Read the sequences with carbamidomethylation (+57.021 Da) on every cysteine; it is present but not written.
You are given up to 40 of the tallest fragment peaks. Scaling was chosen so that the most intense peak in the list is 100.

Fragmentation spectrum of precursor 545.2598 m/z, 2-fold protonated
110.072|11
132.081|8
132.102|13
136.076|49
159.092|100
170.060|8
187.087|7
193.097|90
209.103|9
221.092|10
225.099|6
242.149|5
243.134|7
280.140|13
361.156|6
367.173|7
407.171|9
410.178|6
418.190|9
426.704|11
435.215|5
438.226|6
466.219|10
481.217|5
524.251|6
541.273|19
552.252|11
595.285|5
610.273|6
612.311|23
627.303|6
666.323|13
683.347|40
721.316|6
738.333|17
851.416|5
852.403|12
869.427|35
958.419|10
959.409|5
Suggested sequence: GYWAAHSGQL
Assignment confidence: 0.99
PTMs: none | Formula: C50H68N14O14 | Theoretical neutral mass: 1088.5039 Da | Precursor mass error: +1.0 ppm | Bonds covered: 5 of 9 | Organism: Homo sapiens | Residues whose order the peaks leave open: G1-Y2, H6-Q9
Fragment ions: 159.092 immonium W; 193.097 a2; 136.076 immonium Y; 683.347 y7; 869.427 y8; 612.311 y6; 541.273 y5; 132.102 y1; 280.140 int(AAH); 666.323 y7-17; 852.403 y8-17; 110.072 immonium H; 426.704 y8-17^2; 958.419 b9; 221.092 b2; 466.219 int(WAAH); 407.171 b3; 209.103 int(AH); 243.134 y2-17; 367.173 int(AAHS); 225.099 int(HS); 524.251 y5-17; 410.178 int(HSGQ); 435.215 y8^2; 595.285 y6-17; 242.149 y2-18; 851.416 y8-18

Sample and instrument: Taxonomy: Homo sapiens. Fragmentation was done with HCD.